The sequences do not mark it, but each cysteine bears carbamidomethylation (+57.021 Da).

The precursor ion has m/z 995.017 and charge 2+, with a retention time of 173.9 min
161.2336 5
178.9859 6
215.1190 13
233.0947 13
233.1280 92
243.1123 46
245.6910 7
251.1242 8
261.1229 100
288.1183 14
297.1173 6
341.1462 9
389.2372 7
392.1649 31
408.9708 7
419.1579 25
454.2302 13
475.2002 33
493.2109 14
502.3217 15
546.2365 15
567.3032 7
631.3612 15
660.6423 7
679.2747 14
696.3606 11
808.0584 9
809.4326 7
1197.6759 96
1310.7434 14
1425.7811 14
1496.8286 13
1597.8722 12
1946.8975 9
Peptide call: (ac)-AFMTADLPNELIELLEK
Probability: 0.85
Alternatives: nothing close
Calculated mass: 1988.0176 Da
Bonds covered: 9 of 16
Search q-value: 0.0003
Ion assignments: 233.0947 (MT internal) | 233.1280 (a2) | 243.1123 (b2-H2O) | 261.1229 (b2) | 288.1183 (TAD internal) | 341.1462 (PNE internal) | 389.2372 (y3) | 392.1649 (b3) | 419.1579 (MTAD internal) | 454.2302 (LPNE internal) | 475.2002 (b4-H2O) | 493.2109 (b4) | 502.3217 (y4) | 546.2365 (b5-H2O) | 631.3612 (y5) | 679.2747 (b6) | 1197.6759 (y10) | 1310.7434 (y11) | 1425.7811 (y12) | 1496.8286 (y13) | 1597.8722 (y14)

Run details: Biological source: Mus musculus. Conditions of this sample: material: whole brain lysate immunoprecipitate; treatment: anti-Gαo IP, GTPγS; dose: 100 µM nucleotide; extract: gel plug in-gel tryptic digest. Peptides were generated by digestion with trypsin. MS/MS on Q Exactive Plus, fragmentation by HCD.